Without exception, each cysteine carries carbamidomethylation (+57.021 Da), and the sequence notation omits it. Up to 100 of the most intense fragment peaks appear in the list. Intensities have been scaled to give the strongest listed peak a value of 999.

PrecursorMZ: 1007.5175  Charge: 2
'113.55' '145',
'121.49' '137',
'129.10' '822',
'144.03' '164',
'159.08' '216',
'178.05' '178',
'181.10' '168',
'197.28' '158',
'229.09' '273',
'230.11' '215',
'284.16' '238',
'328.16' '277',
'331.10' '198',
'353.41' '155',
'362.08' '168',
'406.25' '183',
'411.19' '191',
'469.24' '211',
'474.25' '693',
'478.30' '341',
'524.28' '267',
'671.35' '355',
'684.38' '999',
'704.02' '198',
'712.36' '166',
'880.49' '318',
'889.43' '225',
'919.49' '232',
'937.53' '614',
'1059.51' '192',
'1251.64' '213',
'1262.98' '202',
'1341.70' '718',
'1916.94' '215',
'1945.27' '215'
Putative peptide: NNVTLMPGVAKDGSVQVER (uncertain, 60%)
Precursor neutral mass: 2013.020 Da
Fragment assignments: 889.43: y8 | 1341.70: y13 | 671.35: y13++ | 229.09: b2 +NN | 328.16: b3 +V | 411.19: b4-H2O | 524.28: b5-H2O

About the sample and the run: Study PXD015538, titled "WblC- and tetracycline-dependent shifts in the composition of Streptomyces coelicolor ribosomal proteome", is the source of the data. The material is from Streptomyces coelicolor A3(2). Conditions of this sample: strain: A3(2); material: 70S ribosome fraction; genotype: wild type; treatment: untreated. Enzymatic digestion was performed using trypsin. Run on Q Exactive, fragmented with HCD.